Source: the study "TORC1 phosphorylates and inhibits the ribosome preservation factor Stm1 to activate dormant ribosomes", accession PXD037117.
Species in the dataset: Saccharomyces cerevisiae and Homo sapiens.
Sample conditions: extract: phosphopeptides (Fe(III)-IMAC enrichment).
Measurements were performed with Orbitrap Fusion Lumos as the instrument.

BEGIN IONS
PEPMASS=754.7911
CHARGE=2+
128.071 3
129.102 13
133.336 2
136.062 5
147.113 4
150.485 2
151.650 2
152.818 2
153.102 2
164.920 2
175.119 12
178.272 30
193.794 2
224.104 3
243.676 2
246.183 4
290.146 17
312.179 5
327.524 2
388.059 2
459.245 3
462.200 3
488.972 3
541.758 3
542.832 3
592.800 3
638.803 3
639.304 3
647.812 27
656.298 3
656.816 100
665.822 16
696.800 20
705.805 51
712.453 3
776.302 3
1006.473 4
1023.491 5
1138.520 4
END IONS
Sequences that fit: no peptide assigned